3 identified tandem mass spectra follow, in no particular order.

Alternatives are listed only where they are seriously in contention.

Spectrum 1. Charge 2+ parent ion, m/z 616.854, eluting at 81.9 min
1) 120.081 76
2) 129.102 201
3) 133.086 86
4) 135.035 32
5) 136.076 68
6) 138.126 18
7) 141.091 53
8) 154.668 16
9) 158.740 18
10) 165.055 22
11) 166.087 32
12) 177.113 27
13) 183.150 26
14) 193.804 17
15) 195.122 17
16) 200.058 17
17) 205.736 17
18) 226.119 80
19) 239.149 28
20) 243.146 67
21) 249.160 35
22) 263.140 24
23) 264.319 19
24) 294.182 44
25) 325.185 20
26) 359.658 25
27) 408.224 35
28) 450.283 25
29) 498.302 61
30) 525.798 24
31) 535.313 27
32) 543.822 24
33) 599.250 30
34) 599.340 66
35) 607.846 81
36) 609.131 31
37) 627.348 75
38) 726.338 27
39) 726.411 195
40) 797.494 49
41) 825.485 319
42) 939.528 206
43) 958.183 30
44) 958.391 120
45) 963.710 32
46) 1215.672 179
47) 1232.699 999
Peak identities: y(1) +F = 166.087; y(2) +K = 294.182; y(3) +N = 408.224; b(4) = 498.302; b(5) +E = 627.348; b(6) +V = 726.411; b(7) +V = 825.485; b(8) +N = 939.528; b(9)-NH3^2 = 525.798; a(7) = 797.494; precursor-H2O^2 = 607.846; precursor = 1232.699; imm F = 120.081
Candidate: RIIDEVVNKF
ID confidence: secure
Modified residues: none
Calculated mass: 1231.6925 Da
Protein: BAG family molecular chaperone regulator 2 (BAG2, O95816)
Species: Homo sapiens
Order taken from the database: R1-D4

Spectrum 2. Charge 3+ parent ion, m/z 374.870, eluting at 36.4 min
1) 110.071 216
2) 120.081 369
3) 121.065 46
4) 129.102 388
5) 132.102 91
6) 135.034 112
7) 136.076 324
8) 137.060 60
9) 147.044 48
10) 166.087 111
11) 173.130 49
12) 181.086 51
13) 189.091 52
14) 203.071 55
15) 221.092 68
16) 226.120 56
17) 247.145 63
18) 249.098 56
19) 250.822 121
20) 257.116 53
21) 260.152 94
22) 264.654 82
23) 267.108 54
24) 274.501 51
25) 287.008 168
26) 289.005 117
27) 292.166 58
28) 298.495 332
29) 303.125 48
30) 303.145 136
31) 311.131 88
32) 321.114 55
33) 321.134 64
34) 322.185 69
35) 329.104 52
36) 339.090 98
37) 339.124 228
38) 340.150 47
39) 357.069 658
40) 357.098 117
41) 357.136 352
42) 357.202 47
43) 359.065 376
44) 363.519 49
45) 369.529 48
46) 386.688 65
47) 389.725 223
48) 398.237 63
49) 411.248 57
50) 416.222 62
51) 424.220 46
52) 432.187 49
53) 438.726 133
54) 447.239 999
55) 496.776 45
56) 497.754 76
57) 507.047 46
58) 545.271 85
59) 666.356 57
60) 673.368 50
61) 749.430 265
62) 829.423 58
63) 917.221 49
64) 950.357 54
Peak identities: y(1) +F = 166.087; y(2) +H = 303.145; y(3) +E = 432.187; y(4) +I = 545.271; y(5) +K = 673.368; y(7)^2 +GT = 416.222; y(8)^2 +Y = 497.754; b(2) +KY = 292.166; imm H = 110.071; imm F = 120.081; imm Y = 136.076
Candidate: KYGTKIEHF
ID confidence: secure
Modified residues: none
Calculated mass: 1121.5869 Da
Protein: Sterol carrier protein 2 (SCP2, P22307)
Species: Homo sapiens
Order taken from the database: G3-T4

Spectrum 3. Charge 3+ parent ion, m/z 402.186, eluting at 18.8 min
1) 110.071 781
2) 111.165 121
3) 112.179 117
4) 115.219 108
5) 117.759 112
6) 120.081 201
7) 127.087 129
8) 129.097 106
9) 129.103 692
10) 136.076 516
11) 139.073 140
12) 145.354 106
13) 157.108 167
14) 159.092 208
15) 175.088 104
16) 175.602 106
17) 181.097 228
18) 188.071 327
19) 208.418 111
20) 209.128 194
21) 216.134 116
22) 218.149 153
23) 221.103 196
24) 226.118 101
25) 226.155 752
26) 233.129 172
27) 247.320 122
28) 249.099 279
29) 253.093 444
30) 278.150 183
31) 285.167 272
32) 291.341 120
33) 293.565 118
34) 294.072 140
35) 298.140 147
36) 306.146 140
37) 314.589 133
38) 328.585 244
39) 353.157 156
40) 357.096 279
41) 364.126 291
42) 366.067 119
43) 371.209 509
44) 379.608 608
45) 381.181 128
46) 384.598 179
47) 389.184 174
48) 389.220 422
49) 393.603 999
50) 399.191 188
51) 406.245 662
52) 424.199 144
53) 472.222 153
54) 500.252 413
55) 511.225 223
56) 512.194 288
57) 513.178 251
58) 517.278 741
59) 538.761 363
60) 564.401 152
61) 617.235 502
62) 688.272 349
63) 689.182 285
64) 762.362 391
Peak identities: y(5) = 617.235; y(6) +A = 688.272; b(2) +KP = 226.155; b(3) +Y = 389.220; b(4) +Q = 517.278; y(4)-H2O = 512.194; y(4)-NH3 = 513.178; b(2)-NH3 = 209.128; b(3)-H2O = 371.209; b(4)-NH3 = 500.252; internal SQH = 353.157; internal PYQ = 389.184; imm H = 110.071; imm Y = 136.076
Candidate: KPYQASQHDM
ID confidence: probable
Modified residues: none
Calculated mass: 1203.5343 Da
Protein: Histone deacetylase 3 (HDAC3, O15379)
Species: Homo sapiens
Order taken from the database: K1-P2, S6-M10

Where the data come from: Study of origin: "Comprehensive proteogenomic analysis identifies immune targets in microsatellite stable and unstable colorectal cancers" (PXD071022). In terms of species, the sample is from Homo sapiens. No protease was used to prepare these peptides. Instrument used: Orbitrap Ascend.